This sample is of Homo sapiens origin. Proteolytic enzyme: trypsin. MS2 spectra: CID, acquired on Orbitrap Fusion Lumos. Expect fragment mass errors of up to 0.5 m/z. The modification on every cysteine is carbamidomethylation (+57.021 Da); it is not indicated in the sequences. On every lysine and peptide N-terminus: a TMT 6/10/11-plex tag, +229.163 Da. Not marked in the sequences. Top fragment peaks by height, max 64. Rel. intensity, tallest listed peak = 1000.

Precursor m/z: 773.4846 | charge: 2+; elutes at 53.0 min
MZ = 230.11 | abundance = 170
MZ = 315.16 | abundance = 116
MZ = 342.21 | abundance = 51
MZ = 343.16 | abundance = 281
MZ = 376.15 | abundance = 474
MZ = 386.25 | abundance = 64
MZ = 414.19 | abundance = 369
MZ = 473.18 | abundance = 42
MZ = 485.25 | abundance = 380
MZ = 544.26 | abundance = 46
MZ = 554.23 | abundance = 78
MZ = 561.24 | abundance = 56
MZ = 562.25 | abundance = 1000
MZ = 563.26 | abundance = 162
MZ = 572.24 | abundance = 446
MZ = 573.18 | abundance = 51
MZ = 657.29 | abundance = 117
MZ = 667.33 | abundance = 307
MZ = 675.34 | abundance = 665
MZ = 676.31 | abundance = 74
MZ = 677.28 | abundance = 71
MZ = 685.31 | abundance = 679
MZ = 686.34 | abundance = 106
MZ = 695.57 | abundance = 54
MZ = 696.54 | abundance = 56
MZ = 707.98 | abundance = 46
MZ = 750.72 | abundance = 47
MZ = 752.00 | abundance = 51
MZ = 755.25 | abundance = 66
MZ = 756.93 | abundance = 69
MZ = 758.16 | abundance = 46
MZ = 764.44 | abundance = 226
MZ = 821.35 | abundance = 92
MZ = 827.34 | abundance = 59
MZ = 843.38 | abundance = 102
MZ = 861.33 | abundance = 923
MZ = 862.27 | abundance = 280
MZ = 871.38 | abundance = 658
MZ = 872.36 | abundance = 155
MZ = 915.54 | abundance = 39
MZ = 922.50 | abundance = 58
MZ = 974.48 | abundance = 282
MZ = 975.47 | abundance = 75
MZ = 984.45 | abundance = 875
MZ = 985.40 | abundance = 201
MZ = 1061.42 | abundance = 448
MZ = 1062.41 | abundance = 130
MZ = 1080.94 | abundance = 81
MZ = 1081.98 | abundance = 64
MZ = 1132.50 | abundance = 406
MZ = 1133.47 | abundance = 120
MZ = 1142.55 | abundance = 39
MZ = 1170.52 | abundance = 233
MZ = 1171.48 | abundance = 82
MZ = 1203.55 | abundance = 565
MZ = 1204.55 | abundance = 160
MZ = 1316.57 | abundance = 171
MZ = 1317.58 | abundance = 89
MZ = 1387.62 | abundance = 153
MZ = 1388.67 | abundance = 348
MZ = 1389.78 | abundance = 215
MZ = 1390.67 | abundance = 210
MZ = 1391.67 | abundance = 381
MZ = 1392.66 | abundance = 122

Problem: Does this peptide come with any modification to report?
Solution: Negative.

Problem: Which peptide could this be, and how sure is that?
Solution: LAASLWLWK 99%

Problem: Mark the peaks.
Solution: y1 376.15, y2 562.25, y3 675.34, y4 861.33, y5 974.48, y6 1061.42, y7 1132.50, y8 1203.55, b1 343.16, b2 414.19, b3 485.25, b4 572.24, b5 685.31, b6 871.38, b7 984.45, b8 1170.52, b4-H2O 554.23, b5-H2O 667.33, a1 315.16, a2 386.25, a8 1142.55, y3-H2O or a5 657.29, a6 or y4-H2O 843.38, p-H2O²⁺ 764.44, y2 iso1 563.26, b4 iso1 573.18, y3 iso1 676.31, b5 iso1 686.34, y4 iso1 862.27, b6 iso1 872.36, y5 iso1 975.47, b7 iso1 985.40, y6 iso1 1062.41, y7 iso1 1133.47, b8 iso1 1171.48, y8 iso1 1204.55

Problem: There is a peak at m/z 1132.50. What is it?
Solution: m/z 1132.50 = y7; the last 7 residues (ASLWLWK), charge 1+.